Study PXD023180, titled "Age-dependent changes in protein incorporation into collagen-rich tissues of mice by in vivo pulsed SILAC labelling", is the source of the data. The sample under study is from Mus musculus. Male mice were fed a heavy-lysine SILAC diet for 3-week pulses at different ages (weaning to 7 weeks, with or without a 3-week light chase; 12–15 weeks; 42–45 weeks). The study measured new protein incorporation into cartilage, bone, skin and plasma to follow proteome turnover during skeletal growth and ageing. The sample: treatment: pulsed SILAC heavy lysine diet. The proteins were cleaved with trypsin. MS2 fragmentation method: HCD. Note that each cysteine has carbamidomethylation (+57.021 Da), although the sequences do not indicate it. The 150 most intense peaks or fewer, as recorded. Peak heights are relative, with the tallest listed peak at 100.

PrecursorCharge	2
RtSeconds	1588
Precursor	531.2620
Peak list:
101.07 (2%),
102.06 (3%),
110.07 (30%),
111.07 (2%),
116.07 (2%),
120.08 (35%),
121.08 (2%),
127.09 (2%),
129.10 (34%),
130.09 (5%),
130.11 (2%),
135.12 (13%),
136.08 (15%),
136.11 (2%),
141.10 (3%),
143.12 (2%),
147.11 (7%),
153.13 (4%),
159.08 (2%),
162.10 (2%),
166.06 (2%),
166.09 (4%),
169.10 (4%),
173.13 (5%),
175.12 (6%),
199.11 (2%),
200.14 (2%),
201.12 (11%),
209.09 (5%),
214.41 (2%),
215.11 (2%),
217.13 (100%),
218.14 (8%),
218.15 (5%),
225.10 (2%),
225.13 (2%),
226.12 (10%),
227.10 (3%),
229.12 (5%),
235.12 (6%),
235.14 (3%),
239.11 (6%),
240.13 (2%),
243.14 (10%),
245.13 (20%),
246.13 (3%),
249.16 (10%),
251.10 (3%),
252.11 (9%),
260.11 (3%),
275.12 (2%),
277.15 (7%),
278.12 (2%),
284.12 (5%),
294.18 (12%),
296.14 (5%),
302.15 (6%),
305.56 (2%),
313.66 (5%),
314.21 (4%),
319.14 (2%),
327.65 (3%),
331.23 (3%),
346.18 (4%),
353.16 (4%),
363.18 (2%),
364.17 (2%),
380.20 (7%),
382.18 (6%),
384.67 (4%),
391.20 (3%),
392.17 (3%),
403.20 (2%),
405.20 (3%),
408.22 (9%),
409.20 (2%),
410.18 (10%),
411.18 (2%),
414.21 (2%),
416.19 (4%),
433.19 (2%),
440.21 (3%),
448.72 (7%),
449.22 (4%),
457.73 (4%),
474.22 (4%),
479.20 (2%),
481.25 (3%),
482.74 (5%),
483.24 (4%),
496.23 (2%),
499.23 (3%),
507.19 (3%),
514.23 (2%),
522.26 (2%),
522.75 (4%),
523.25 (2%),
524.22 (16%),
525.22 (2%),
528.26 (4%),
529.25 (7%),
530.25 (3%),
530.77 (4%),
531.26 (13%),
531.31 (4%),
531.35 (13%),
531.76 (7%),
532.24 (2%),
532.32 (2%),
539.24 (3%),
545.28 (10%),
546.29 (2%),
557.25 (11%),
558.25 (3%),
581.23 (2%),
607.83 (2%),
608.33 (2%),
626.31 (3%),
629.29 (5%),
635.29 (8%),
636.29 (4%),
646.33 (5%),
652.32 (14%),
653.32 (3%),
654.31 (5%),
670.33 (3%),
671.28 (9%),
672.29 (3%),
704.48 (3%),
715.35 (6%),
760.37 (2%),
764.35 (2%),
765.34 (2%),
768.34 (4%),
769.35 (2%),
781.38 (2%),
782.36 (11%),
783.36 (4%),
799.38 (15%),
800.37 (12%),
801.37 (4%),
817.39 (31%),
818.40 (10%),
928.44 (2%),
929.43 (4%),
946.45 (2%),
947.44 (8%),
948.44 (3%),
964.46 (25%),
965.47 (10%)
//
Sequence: PFGNTHNKF 99%
Modifications: none
Formula: C49H68N14O13
Calculated monoisotopic mass: 1060.5090 Da
Mass error: +0.4 ppm
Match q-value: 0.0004
Taxon: Mus musculus
Precursor neutral mass: 1060.509 Da
Cleavage: one end was not made by the enzyme
Identified fragments: [(110.07, "immonium H"), (111.07, "immonium H M+1"), (120.08, "immonium F"), (121.08, "immonium F M+1"), (166.09, "y1"), (217.13, "a2"), (218.14, "a2 M+1"), (239.11, "internal TH"), (243.14, "internal NK"), (245.13, "b2"), (246.13, "b2 M+1"), (252.11, "internal HN"), (277.15, "y2-NH3"), (294.18, "y2"), (302.15, "b3"), (319.14, "b6-NH3²⁺"), (327.65, "b6²⁺"), (353.16, "internal NTH"), (380.20, "internal HNK"), (384.67, "b7²⁺"), (391.20, "y3-NH3"), (408.22, "y3"), (409.20, "y7²⁺"), (410.18, "internal GNTH"), (411.18, "internal GNTH M+1"), (416.19, "b4"), (440.21, "b8-NH3²⁺"), (448.72, "b8²⁺"), (449.22, "b8²⁺ M+1"), (474.22, "y8-NH3²⁺"), (481.25, "internal THNK"), (482.74, "y8²⁺"), (483.24, "y8²⁺ M+1"), (499.23, "b5-H2O"), (522.26, "precursor-H2O²⁺"), (522.75, "precursor-NH3²⁺"), (523.25, "precursor-NH3²⁺ M+1"), (528.26, "y4-NH3"), (531.26, "precursor²⁺"), (531.76, "precursor²⁺ M+1"), (545.28, "y4"), (546.29, "y4 M+1"), (646.33, "y5"), (654.31, "b6"), (760.37, "y6"), (768.34, "b7"), (769.35, "b7 M+1"), (799.38, "y7-H2O"), (800.37, "y7-NH3"), (801.37, "y7-NH3 M+1"), (817.39, "y7"), (818.40, "y7 M+1"), (946.45, "y8-H2O"), (947.44, "y8-NH3"), (948.44, "y8-NH3 M+1"), (964.46, "y8"), (965.47, "y8 M+1")]